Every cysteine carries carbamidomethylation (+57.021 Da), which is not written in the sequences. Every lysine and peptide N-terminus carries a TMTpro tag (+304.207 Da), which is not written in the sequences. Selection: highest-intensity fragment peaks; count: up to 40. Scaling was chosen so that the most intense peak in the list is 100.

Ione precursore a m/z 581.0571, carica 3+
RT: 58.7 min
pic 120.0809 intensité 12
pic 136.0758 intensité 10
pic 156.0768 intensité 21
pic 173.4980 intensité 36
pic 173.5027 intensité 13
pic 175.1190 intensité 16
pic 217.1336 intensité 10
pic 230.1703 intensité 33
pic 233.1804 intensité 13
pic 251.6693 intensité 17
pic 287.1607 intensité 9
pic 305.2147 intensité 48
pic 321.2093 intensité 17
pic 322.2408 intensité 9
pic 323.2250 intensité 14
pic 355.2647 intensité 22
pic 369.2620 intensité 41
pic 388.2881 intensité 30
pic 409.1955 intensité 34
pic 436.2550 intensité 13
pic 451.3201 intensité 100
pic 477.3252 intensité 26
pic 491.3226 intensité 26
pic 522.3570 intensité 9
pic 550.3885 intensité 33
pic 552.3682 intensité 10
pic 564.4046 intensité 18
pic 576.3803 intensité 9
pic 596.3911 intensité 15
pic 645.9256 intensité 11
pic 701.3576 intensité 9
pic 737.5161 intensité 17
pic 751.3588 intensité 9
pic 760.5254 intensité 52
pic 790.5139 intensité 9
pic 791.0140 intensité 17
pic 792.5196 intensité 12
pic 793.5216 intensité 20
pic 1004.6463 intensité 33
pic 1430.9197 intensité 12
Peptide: KPFPLVK
Chance of being right: 60%
Also possible: something unlisted 40%
Peak annotations: {"451.3201": "y1 +K", "550.3885": "y2 +V", "760.5254": "y4 +PL", "1004.6463": "y6 +PF", "737.5161": "b1 +K", "369.2620": "b1(2+)", "491.3226": "b3(2+) +PF", "596.3911": "b5(2+) +PL", "645.9256": "b6(2+) +V", "120.0809": "immonium F", "305.2147": "whole tag"}

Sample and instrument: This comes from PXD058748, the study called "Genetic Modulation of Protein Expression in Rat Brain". Species sampled: Rattus norvegicus. Recorded for this sample: material: whole brain. For digestion, trypsin was used. Peptides were fragmented with HCD and the spectra were recorded on Orbitrap Fusion.